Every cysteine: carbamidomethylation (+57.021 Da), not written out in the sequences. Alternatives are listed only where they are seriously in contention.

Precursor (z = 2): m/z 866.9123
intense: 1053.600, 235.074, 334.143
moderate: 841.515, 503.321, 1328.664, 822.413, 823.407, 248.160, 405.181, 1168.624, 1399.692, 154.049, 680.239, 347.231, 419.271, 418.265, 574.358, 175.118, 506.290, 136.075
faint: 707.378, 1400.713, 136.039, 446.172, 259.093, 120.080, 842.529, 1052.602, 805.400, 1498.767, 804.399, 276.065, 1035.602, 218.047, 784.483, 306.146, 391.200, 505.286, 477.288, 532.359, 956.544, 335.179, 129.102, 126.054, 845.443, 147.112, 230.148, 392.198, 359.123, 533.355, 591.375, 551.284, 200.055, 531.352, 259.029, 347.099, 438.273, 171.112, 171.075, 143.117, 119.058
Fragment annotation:
| m/z | ion |
|---|---|
| 147.11 | y1 |
| 248.16 | y2 |
| 347.23 | y3 |
| 503.32 | y5 |
| 574.36 | y6 |
| 784.48 | y8 |
| 841.52 | y9 |
| 956.54 | y10 |
| 1053.60 | y11 |
| 1168.62 | y12 |
| 1328.66 | y13 |
| 1399.69 | y14 |
| 1498.77 | y15 |
| 823.41 | y16++ |
| 235.07 | b2 |
| 334.14 | b3 |
| 405.18 | b4 |
| 680.24 | b6 |
| 129.10 | y1-H2O |
| 230.15 | y2-H2O |
| 1035.60 | y11-H2O |
| 171.08 | b2-CH4SO |
| 306.15 | a3 |
| 143.12 | internal-VA-CO |
| 171.11 | internal-VA |
| 276.07 | internal-CD |
| 438.27 | internal-PLAGV |
| 446.17 | internal-VACD |
| 551.28 | internal-PN(deam)GPLA |
Match: SM(ox)VACDPN(deam)GPLAGVVTK
ID confidence: 0.99
Alternative assignments: nothing close
Molecular formula: C72H121N19O26S2; Theoretical neutral mass: 1731.8172 Da; Mass error: -4.1 ppm; Share of listed intensity explained: 66%; Bond coverage: 14 of 16; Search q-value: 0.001; Protein match: Elongation factor 2 (fusA, Q6LXI2); Position in protein: 282-298; Taxon: Methanococcus maripaludis; Residues the ladder does not order: P10-L11, G13-V14

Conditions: The sample was prepared from Methanococcus maripaludis. Sample details: material: Strep-Tactin affinity-purified protein complexes. The enzyme used for digestion was trypsin. Data acquired on Orbitrap Fusion Lumos.